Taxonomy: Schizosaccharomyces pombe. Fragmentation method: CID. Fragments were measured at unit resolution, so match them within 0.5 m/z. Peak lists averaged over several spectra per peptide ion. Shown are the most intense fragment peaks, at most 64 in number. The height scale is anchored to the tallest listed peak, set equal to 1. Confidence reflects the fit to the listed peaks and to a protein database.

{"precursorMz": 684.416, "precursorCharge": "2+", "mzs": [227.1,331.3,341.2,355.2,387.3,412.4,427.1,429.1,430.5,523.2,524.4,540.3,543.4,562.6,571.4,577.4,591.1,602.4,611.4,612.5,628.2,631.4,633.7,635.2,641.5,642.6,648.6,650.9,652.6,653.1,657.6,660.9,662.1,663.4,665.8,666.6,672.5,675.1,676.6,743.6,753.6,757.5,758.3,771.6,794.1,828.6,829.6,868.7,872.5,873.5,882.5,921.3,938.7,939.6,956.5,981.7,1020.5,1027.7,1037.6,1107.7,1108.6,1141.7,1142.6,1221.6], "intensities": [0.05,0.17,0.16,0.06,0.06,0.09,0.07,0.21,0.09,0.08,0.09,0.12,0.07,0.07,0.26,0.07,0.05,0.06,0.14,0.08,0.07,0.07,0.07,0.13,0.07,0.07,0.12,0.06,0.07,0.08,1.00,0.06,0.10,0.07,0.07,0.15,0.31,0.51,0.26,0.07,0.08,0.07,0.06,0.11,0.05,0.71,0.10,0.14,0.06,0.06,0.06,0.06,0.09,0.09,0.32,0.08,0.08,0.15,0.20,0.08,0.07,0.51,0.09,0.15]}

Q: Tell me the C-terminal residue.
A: Lysine (K).

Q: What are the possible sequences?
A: LINAQGVELVAIK (prob. 0.99)

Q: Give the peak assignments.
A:
227.1	b2+
331.3	y3+
341.2	b3+
412.4	b4+ or y4-H2O+
430.5	y4+
523.2	b5-NH3+
540.3	b5+
543.4	y5+
571.4	y11++
672.5	y6+
675.1	prec-H2O++
753.6	y7-H2O+
771.6	y7+
828.6	y8+
829.6	y8+ isotope
938.7	b9+ or y9-H2O+
939.6	y9-NH3+
956.5	y9+
1027.7	y10+
1037.6	b10+
1141.7	y11+
1142.6	y11+ isotope

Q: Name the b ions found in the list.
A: b2, b3, b5 and b10.

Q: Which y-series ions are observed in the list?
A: y3, y4, y5, y6, y7, y8, y9, y10 and y11.

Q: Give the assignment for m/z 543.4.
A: Peak at m/z 543.4, assigned y5+: the last 5 residues (LVAIK), charge 1+.

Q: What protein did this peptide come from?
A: Exportin-T (los1, O94258), residues 298 to 310.